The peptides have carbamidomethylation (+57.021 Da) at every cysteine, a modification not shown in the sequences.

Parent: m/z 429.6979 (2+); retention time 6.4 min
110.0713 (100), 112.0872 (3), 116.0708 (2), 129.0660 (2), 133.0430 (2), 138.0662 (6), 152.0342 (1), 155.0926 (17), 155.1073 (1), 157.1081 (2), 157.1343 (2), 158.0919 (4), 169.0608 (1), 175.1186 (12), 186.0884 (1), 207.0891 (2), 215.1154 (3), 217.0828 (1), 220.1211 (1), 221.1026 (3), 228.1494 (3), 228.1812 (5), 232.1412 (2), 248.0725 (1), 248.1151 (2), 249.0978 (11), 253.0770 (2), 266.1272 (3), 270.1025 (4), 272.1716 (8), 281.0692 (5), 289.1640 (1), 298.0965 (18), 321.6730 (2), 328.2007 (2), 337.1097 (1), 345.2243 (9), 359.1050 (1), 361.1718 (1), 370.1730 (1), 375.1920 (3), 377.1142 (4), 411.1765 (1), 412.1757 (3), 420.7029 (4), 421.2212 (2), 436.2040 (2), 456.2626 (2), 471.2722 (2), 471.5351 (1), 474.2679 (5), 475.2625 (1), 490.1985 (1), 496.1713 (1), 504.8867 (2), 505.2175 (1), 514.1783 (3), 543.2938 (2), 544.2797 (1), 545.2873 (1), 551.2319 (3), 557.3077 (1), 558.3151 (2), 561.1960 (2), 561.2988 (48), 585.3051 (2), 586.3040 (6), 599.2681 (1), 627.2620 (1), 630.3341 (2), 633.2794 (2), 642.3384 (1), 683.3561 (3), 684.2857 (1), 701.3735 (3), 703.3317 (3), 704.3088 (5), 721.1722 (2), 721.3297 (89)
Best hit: HCSEIGR
How sure: 99%
Chemical formula: C33H55N13O12S
Mass error: -0.2 ppm
Intensity explained: 70%
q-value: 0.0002
Neutral mass: 857.381 Da
Order not fixed by the main ion series: none
Interpreted peaks: immonium H = 110.0713; immonium R-NH3 = 112.0872; immonium C(cam) = 133.0430; y1-H2O = 157.1081; y1-NH3 = 158.0919; y1 = 175.1186; y2-NH3 = 215.1154; internal-SE = 217.0828; y2 = 232.1412; internal-CS = 248.0725; a2 = 270.1025; b2 = 298.0965; y3-NH3 = 328.2007; y3 = 345.2243; internal-CSE-H2O = 359.1050; y6^2+ = 361.1718; internal-CSE = 377.1142; y4-H2O = 456.2626; y4 = 474.2679; internal-CSEI = 490.1985; b4 = 514.1783; y5-H2O = 543.2938; y5-NH3 = 544.2797; y5 = 561.2988; b5 = 627.2620; b6 = 684.2857; y6-H2O = 703.3317; y6-NH3 = 704.3088; y6 = 721.3297

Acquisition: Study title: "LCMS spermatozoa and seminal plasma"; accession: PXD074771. The sample was prepared from Equus caballus. Conditions of this sample: material: seminal plasma. The peptides result from digestion with trypsin. Measured on Q Exactive HF (HCD).